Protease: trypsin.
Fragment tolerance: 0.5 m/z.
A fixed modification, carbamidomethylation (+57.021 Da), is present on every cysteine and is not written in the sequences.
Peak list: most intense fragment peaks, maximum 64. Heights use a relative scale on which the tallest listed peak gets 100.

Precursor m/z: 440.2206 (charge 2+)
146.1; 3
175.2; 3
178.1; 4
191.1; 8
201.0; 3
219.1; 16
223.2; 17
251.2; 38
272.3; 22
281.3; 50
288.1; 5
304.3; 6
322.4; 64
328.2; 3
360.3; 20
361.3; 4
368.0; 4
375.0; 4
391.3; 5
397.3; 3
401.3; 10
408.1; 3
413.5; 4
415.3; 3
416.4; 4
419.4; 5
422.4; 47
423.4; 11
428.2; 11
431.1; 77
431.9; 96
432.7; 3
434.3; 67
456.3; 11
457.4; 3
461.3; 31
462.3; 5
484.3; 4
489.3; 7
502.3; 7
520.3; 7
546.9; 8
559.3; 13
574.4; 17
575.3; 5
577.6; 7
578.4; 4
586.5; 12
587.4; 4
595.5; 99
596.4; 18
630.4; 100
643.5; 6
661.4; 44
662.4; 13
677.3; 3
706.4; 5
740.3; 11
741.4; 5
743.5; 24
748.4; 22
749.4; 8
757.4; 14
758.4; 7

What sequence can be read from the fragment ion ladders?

A neutral mass of 878.427 Da follows from the precursor at m/z 440.2206 with charge 2+.

y ions in order from the C-terminus, measured from water plus a proton (19.018):
y1 175.2: +156.2 = R
y3 360.3: +185.1 = possibly A + N, or G + K/Q
y4 461.3: +101.0 = T
y5 574.4: +113.1 = L/I
y6 661.4: +87.0 = S
y7 748.4: +87.0 = S
MH+ exceeds the last y ion by 131.0, corresponding to M

Here is the b series, read from the N-terminus and starting from a proton (1.007):
b2 219.1: +218.1 = possibly A + F, or A + M(+15.99), or M + S
b ion 520.3: +301.2 = possibly D + W
Remaining mass between the last b ion and MH+ - H2O: 341.1 = residues not identified by this step

That gives MSSLT[gap 185.1]R; these steps do not settle the rest. Mass does not tell L from I, so L stands for either.

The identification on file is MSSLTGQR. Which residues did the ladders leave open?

GQ weighs 185.080, for the gap of 185.1.
Total: 878.428 Da calculated, 878.427 Da from the precursor.

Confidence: 99%
Explained peaks:
prec-H2O^2+	431.1
y6	661.4
y4	461.3
y7	748.4
y3	360.3
y5	574.4
b2	219.1
y6 13C	662.4
b6-H2O	559.3
b4-H2O	401.3
y7 13C	749.4
a2	191.1
b5-H2O	502.3
b5	520.3
y6-H2O	643.5
b3-H2O	288.1
y4 13C	462.3
y5 13C	575.3
y3 13C	361.3
a7	677.3
y1	175.2
b2-H2O	201.0